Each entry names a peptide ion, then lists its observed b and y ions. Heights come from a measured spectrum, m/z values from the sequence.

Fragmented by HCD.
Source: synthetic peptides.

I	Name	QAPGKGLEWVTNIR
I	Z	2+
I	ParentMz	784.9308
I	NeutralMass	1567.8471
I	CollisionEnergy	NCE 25
Mass I annotation
175.119 30 y1+
200.103 30 b2+
288.203 10 y2+
402.246 10 y3+
482.272 10 b5+
503.294 40 y4+
602.362 40 y5+
608.346 30 y10++
636.857 20 y11++
685.383 1000 y12++
720.902 50 y13++
788.441 60 y6+
917.484 40 y7+
1030.568 20 y8+
1087.589 160 y9+
1215.684 20 y10+
1369.759 120 y12+

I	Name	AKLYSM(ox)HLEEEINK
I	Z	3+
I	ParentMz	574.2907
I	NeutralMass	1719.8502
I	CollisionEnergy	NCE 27
Mass I annotation
147.113 70 y1+
200.139 260 b2+
261.156 90 y2+
313.223 70 b3+
374.240 40 y3+
424.210 50 b7++
437.729 20 y7++
476.287 10 b4+
480.752 50 b8++
503.282 30 y4+
506.259 30 y8++
545.273 50 b9++
579.777 30 y9++
609.795 30 b10++
623.293 160 y10++
632.325 50 y5+
674.316 120 b11++
704.824 370 y11++
730.858 40 b12++
761.368 1000 y6+
787.880 30 b13++
825.414 10 y13++
847.413 30 b7+
874.452 60 y7+
1011.511 30 y8+
1245.578 10 y10+

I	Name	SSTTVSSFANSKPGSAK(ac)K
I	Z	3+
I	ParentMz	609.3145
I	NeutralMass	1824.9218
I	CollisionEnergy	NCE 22
Mass I annotation
175.071 70 b2+
276.119 10 b3+
315.184 30 y6++
377.167 30 b4+
476.235 70 b5+
479.769 20 y9++
515.288 20 y10++
588.822 70 y11++
629.362 70 y6+
632.338 160 y12++
675.854 1000 y13++
725.388 490 y14++
775.912 400 y15++
826.436 320 y16++
869.952 10 y17++

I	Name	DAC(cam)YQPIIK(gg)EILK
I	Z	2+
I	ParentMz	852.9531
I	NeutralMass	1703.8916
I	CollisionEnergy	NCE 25
Mass I annotation
147.113 30 y1+
187.071 20 b2+
260.197 30 y2+
347.102 320 b3+
373.281 20 y3+
502.324 30 y4+
510.165 130 b4+
534.345 20 y8++
598.374 20 y9++
638.224 130 b5+
679.906 20 y10++
735.277 10 b6+
744.461 80 y5+
759.921 130 y11++
795.440 30 y12++
848.361 20 b7+
857.545 70 y6+
961.445 30 b8+
970.630 20 y7+
1067.682 1000 y8+
1195.741 180 y9+
1203.583 10 b9+
1358.804 100 y10+
1445.709 20 b11+

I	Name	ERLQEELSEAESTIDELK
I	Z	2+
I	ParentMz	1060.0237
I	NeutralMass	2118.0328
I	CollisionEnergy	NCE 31
Mass I annotation
147.113 650 y1+
260.197 1000 y2+
389.239 610 y3+
504.266 950 y4+
593.291 220 b10++
785.379 610 b6+
805.430 570 y7+
865.908 190 b15++
898.463 540 b7+
930.429 170 b16++
934.473 210 y8+
995.502 650 y17++
1005.510 500 y9+
1114.537 580 b9+
1185.575 510 b10+
1314.617 520 b11+
1334.669 200 y12+
1502.697 200 b13+
1615.781 250 b14+
1730.808 480 b15+
1859.850 270 b16+

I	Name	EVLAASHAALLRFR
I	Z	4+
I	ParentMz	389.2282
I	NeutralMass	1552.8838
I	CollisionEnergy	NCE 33
Mass I annotation
175.119 340 y1+
229.118 60 b2+
322.187 70 y2+
328.535 780 y8+++
342.202 20 b3+
352.732 30 y5++
357.545 510 y9+++
381.224 340 y10+++
388.250 210 y6++
404.904 330 y11+++
423.769 990 y7++
492.299 600 y8++
535.815 1000 y9++
571.333 1000 y10++
591.373 40 y4+
606.852 770 y11++
704.457 40 y5+
775.494 80 y6+
846.531 100 y7+

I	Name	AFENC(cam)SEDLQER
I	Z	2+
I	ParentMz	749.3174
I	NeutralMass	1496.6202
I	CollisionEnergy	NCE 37
Mass I annotation
175.119 460 y1+
219.113 660 b2+
304.162 260 y2+
348.155 80 b3+
432.220 350 y3+
462.198 70 b4+
518.722 20 y8++
545.304 1000 y4+
622.229 30 b5+
660.331 560 y5+
789.374 390 y6+
876.406 940 y7+
1036.436 470 y8+
1150.479 530 y9+
1279.522 260 y10+

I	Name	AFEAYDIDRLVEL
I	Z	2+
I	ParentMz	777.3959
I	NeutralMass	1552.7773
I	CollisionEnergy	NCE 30
Mass I annotation
132.102 284 y1+
219.113 1000 b2+
261.145 168 y2+
348.155 705 b3+
419.193 263 b4+
541.251 168 b9++
744.425 211 y6+
857.509 337 y7+
972.536 737 y8+
1081.495 221 b9+
1135.599 610 y9+
1194.579 316 b10+
1206.636 579 y10+
1293.647 516 b11+
1335.679 326 y11+

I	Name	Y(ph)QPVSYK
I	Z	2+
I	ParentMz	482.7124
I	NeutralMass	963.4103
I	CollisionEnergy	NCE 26
Mass I annotation
147.113 20 y1+
297.168 10 y5++
310.176 30 y2+
372.096 220 b2+
397.208 140 y3+
496.277 20 y4+
593.329 1000 y5+

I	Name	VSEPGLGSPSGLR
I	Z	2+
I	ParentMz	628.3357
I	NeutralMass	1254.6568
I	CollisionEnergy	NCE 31
Mass I annotation
175.119 50 y1+
187.108 50 b2+
316.150 20 b3+
470.764 1000 y10++
529.309 210 y5+
535.285 20 y11++
583.309 20 b6+
616.341 110 y6+
673.363 440 y7+
786.447 100 y8+
843.468 170 y9+
940.521 500 y10+
1069.564 20 y11+
1156.596 30 y12+

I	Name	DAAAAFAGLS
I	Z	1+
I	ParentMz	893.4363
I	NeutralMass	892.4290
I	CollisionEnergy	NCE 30
Mass I annotation
187.071 80 b2+
219.134 40 y2+
258.108 460 b3+
329.146 720 b4+
400.183 1000 b5+
494.261 90 y5+
547.251 470 b6+
618.288 200 b7+
675.310 340 b8+
788.394 50 b9+

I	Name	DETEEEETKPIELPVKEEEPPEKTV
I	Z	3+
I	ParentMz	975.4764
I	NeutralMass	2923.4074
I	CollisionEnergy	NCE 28
Mass I annotation
219.134 200 y2+
245.077 300 b2+
346.124 140 b3+
347.229 240 y3+
475.167 120 b4+
573.324 70 y5+
593.304 100 y10++
604.210 100 b5+
670.377 1000 y6+
691.364 290 y12++
733.252 90 b6+
747.906 240 y13++
772.354 110 b13++
862.295 130 b7+
917.496 530 y16++
981.543 150 y17++
998.984 100 b17++
1032.067 100 y18++
1057.505 100 y9+
1063.505 110 b18++
1096.589 110 y19++
1128.026 400 b19++
1161.110 150 y20++
1176.552 100 b20++
1225.631 130 y21++
1289.600 220 b22++
1381.721 150 y12+

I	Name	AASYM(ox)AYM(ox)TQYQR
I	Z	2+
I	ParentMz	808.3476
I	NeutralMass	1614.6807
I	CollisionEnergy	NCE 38
Mass I annotation
143.081 610 b2+
175.119 780 y1+
230.114 732 b3+
303.178 439 y2+
393.177 122 b4+
466.241 659 y3+
503.227 49 y7++
540.212 122 b5+
594.299 561 y4+
611.249 73 b6+
695.347 1000 y5+
842.383 463 y6+
1005.446 488 y7+
1076.483 561 y8+
1223.518 73 y9+

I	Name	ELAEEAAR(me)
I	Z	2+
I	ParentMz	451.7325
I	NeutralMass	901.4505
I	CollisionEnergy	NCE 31
Mass I annotation
189.135 380 y1+
243.134 130 b2+
260.172 120 y2+
295.151 10 y5++
314.171 30 b3+
331.209 390 y3+
460.251 690 y4+
589.294 530 y5+
660.331 1000 y6+
773.415 40 y7+